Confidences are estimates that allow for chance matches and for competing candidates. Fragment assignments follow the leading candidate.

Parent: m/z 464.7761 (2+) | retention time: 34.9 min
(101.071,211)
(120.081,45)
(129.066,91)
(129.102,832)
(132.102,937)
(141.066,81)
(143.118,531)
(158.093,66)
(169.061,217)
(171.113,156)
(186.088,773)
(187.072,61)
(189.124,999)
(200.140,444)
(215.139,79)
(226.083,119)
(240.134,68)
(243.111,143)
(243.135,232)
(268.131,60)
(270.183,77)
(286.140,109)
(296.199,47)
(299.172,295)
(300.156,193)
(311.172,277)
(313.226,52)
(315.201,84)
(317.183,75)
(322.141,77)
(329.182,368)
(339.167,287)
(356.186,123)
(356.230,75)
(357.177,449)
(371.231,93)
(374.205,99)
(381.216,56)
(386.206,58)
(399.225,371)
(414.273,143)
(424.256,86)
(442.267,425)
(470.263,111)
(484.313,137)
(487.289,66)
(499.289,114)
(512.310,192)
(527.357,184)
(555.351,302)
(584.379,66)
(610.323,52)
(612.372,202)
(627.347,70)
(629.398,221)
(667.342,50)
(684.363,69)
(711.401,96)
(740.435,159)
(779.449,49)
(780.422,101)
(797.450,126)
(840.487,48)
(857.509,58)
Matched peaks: y1 +L (132.102), y2 +G (189.124), y3 +Q (317.183), y4 +G (374.205), y5 +L (487.289), y8 +KEL (857.509), b2 +AK (200.140), b3 +E (329.182), b4 +L (442.267), b5 +L (555.351), b6 +G (612.372), b7 +Q (740.435), b8 +G (797.450), y2-H2O (171.113), y3-H2O (299.172), y3-NH3 (300.156), y4-NH3 (357.177), y5-NH3 (470.263), y7-H2O (711.401), y8-NH3 (840.487), b3-H2O (311.172), b4-H2O (424.256), b8-H2O (779.449), b8-NH3 (780.422), a4 (414.273), a5 (527.357), a6 (584.379), int GQ-CO (158.093), int GQ (186.088), int EL-CO (215.139), int GQG (243.111), int EL (243.135), int KEL (371.231), int KELL (484.313), immonium Q (101.071)
Sequences that fit:
1. AKELLGQGL: 99%
Modified residues: none; Formula: C41H73N11O13; Intensity explained: 66%; Backbone bonds with an ion: 8 of 8; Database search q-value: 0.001; Measured neutral mass: 927.538 Da; Cleavage: one end was not made by the enzyme

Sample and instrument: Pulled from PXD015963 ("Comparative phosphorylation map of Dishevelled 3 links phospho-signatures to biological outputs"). The sample comes from Homo sapiens. Recorded for this sample: strain: HEK293T; material: cells, anti-FLAG immunoprecipitate (DVL3 gel band); genotype: FLAG-DVL3 overexpression; treatment: TTBK2 co-expression; extract: unenriched digest. The peptides result from digestion with trypsin. The measurements used LTQ Orbitrap Elite as the mass spectrometer and HCD for fragmentation.